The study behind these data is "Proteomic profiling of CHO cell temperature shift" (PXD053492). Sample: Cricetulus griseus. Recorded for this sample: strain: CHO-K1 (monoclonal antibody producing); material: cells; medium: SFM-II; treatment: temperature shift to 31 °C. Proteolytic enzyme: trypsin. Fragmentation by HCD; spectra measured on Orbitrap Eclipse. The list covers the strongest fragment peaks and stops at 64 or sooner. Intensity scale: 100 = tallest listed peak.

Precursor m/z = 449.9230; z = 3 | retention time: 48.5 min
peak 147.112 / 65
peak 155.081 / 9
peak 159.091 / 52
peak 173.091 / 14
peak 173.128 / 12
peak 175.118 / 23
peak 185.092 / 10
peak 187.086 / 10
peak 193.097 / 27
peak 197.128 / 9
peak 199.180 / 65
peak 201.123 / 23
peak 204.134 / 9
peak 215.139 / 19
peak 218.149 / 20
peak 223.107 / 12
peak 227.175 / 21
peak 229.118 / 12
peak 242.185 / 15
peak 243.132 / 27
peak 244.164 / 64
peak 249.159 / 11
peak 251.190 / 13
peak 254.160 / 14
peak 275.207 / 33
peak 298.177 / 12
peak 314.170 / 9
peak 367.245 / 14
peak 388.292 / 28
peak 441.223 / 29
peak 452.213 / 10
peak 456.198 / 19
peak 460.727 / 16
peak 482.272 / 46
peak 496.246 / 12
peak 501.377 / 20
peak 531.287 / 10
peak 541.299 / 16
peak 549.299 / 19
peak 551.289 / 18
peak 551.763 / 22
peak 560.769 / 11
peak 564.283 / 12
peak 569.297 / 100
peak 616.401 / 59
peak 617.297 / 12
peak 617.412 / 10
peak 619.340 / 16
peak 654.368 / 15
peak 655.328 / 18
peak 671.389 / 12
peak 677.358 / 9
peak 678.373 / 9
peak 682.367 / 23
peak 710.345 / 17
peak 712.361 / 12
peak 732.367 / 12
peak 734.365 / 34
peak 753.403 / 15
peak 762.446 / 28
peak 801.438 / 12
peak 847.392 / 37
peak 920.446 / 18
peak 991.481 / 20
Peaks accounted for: y1 +K at 147.11; y2 +K at 275.21; y3 +L at 388.29; y4 +I at 501.38; y4 2+ at 251.19; y5 +D at 616.40; b2 +RP at 254.16; b3 +I at 367.25; b4 +D at 482.27; b5 +S at 569.30; b6 +Y at 732.37; b7 +D at 847.39; y6-NH3 at 762.45; b3-H2O 2+ at 175.12; b5-H2O at 551.29
First choice: RPIDSYDILKK
Match confidence: almost certain, 99%
PTMs: none
Chemical formula: C61H102N16O18
Calculated monoisotopic mass: 1346.7558 Da
Error: -6.4 ppm
Bonds covered: 9 of 10
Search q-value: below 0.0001
Precursor neutral mass: 1346.747 Da